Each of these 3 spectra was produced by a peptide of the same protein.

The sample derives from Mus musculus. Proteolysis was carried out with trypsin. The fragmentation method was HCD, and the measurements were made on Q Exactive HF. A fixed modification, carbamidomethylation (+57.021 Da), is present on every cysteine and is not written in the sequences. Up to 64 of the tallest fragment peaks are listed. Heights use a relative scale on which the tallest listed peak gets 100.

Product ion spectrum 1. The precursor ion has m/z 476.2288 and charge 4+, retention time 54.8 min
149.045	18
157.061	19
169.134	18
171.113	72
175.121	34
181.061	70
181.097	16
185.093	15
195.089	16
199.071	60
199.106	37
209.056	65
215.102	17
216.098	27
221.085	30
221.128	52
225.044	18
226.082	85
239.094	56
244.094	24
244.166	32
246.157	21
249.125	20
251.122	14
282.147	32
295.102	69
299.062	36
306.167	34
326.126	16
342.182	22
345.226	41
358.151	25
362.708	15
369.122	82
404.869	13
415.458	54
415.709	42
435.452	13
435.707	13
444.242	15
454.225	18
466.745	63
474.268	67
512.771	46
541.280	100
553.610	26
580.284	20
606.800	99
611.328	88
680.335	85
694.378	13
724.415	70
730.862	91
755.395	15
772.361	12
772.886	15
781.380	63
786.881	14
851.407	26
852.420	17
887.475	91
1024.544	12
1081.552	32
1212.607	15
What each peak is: 175.121 y1 +R | 246.157 y2 +A | 345.226 y3 +V | 474.268 y4 +E | 611.328 y5 +H | 306.167 y5(2+) | 724.415 y6 +L | 362.708 y6(2+) | 887.475 y7 +Y | 444.242 y7(2+) | 1024.544 y8 +H | 512.771 y8(2+) | 342.182 y8(3+) | 1081.552 y9 +G | 541.280 y9(2+) | 1212.607 y10 +M | 606.800 y10(2+) | 404.869 y10(3+) | 680.335 y11(2+) +F | 730.862 y12(2+) +T | 781.380 y13(2+) +T | 553.610 y14(3+) +P | 415.458 y14(4+) | 244.094 b2 +EN | 226.082 b2-H2O | 216.098 a2 | 171.113 int VA | 181.097 int PT-H2O | 195.089 int GH | 199.106 int PT | 221.128 int TF-CO | 249.125 int TF | 358.151 int GHY | 415.709 y14(4+) iso1
Proposed sequence: ENPTTFMGHYLHEVAR 99%

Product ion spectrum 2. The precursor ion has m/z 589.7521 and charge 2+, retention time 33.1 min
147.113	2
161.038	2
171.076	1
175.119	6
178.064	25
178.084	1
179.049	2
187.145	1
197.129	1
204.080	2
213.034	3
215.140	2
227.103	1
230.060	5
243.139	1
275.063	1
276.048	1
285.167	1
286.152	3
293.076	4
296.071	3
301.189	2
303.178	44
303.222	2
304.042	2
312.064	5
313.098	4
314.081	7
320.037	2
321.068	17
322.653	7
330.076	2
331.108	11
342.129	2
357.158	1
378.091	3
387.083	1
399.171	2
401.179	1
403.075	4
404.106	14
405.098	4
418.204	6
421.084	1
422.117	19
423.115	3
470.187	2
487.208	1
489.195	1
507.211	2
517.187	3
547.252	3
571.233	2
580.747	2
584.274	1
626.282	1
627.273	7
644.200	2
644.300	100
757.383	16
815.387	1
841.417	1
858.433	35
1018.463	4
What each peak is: 175.119 y1 +R | 303.178 y2 +Q | 418.204 y3 +D | 547.252 y4 +E | 644.300 y5 +P | 322.653 y5(2+) | 757.383 y6 +L | 858.433 y7 +T | 1018.463 y8 +C | 321.068 b2 +CC | 422.117 b3 +T | 285.167 y2-H2O | 286.152 y2-NH3 | 401.179 y3-NH3 | 627.273 y5-NH3 | 404.106 b3-H2O | 517.187 b4-H2O | 293.076 a2 | 580.747 p-H2O(2+) | 187.145 int TL-CO | 197.129 int TL-H2O | 215.140 int TL | 227.103 int PE | 342.129 int PED | 470.187 int PEDQ
Proposed sequence: CCTLPEDQR 99%

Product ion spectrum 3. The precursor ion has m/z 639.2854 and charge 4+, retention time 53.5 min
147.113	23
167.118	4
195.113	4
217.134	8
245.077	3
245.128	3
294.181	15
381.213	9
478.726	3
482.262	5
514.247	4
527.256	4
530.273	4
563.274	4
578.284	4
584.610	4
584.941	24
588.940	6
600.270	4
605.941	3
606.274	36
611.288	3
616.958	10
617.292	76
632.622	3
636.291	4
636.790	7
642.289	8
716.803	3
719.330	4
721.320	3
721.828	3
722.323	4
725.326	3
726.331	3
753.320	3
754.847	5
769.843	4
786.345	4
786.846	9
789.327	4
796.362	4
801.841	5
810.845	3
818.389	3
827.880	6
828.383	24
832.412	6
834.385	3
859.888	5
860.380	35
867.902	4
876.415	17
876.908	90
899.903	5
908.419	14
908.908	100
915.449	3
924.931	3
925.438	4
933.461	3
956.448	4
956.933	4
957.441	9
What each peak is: 147.113 y1 +K | 294.181 y2 +F | 381.213 y3 +S | 482.262 y4 +T | 642.289 y5 +C | 789.327 y6 +M(ox) | 721.828 y12(2+) | 786.345 y13(2+) +E | 859.888 y14(2+) +F | 908.419 y15(2+) +P | 605.941 y15(3+) | 956.933 b17(2+) | 725.326 y6-CH4SO | 796.362 y7-CH4SO | 827.880 y14-CH4SO(2+) | 899.903 y15-NH3(2+) | 721.320 b7-H2O | 530.273 int PFER | 957.441 b17(2+) iso1
Proposed sequence: DDNPSLPPFERPEAEAM(ox)CTSFK 99%

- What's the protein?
  Albumin (Alb, P07724).

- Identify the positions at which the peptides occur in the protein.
  DDNPSLPPFERPEAEAMCTSFK (131-152), ENPTTFMGHYLHEVAR (153-168), CCTLPEDQR (461-469).

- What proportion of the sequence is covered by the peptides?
  47 of the 608 residues, or 8%.